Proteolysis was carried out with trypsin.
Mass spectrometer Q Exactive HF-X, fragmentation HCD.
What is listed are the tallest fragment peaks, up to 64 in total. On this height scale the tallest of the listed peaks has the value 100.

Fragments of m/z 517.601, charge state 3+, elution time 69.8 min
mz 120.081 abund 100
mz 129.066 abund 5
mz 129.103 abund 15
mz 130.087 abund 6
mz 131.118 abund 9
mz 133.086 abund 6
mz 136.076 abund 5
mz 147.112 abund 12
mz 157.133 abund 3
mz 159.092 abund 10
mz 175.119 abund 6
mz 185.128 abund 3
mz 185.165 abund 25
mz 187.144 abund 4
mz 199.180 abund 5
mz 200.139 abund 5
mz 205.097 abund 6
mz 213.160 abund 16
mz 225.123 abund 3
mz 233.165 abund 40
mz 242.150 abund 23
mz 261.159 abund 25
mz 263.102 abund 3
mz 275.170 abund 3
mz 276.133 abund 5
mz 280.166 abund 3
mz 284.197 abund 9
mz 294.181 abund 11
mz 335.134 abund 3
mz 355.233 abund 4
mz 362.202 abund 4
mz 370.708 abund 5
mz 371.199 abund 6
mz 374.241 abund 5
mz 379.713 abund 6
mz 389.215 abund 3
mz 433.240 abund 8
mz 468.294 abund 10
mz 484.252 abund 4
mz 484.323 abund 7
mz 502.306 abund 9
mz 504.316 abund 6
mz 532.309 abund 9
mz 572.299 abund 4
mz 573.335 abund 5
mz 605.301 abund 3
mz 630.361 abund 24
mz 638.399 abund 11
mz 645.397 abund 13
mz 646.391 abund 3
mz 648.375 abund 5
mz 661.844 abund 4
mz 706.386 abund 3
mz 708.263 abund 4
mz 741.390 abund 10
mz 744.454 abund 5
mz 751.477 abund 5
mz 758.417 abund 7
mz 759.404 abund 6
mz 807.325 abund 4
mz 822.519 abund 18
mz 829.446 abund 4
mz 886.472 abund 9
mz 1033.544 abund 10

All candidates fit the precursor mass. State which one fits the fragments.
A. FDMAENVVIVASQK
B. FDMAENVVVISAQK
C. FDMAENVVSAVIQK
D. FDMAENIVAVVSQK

Answer: A
Number of matched b and y ions: 10 for A, 8 for B, 7 for C and 5 for D.

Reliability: confident, 99%
Interpreted peaks:
120.081,imm(F)
129.103,y1-H2O
130.087,y1-NH3
147.112,y1
263.102,b2
275.170,y2
284.197,IVA internal
362.202,y3
433.240,y4
532.309,y5
645.397,y6
708.263,b6
744.454,y7
807.325,b7